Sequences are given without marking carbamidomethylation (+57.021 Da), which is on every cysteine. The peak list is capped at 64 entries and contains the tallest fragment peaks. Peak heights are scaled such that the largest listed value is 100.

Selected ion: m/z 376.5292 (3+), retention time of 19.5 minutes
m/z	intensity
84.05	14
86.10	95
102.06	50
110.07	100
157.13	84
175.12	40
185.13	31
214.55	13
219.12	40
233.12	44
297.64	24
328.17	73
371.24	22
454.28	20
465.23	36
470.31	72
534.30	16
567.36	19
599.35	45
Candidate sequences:
* RGNHEVM[Oxidation]IR	0.99
Monoisotopic mass: 1126.5666 Da
Precursor error: -0.7 ppm
Cleavages seen: 4 of 8
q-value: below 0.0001
Annotation:
mz,ion
175.12,y1
534.30,y4
328.17,b3
465.23,b4
233.12,b4 2+
297.64,b5 2+
371.24,y3-CH4SO
470.31,y4-CH4SO
599.35,y5-CH4SO
84.05,Imm-E-H2O
86.10,Imm-L/I
102.06,Imm-E
110.07,Imm-H

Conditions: Sample organism: Microbacterium sp. Conditions of this sample: strain: Viu2A. Digestion: trypsin. Mass spectrometer used: Q Exactive HF.